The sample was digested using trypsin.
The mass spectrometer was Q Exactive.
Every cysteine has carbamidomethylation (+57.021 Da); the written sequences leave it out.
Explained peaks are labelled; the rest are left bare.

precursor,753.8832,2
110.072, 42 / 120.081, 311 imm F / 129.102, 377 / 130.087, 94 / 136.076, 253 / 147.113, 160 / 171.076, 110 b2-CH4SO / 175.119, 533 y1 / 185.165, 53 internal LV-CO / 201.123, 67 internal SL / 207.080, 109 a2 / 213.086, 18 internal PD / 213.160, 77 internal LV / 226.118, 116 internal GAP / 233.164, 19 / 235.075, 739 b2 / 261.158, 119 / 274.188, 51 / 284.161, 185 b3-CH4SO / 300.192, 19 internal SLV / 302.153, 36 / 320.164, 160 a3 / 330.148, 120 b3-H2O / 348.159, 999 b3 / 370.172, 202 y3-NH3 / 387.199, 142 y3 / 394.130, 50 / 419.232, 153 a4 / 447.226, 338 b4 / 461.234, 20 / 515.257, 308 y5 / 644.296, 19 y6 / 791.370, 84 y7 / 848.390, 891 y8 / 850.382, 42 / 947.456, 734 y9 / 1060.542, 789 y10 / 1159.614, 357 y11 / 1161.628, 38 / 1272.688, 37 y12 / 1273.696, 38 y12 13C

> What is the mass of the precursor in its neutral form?
Take the m/z, subtract 1.00728, multiply what remains by 2, and you get 1505.752 Da.

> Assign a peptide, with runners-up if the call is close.
1. M[Oxidation]SLVIVGFEGAPDR (very strong, 99%)

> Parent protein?
Alkylglycerone-phosphate synthase (LMXM_29_0120, E9B0D7), residues 393 to 406.

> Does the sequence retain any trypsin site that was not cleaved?
No missed sites.

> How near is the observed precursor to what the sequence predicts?
theoretical_mz=753.8847; error=-2.0 ppm.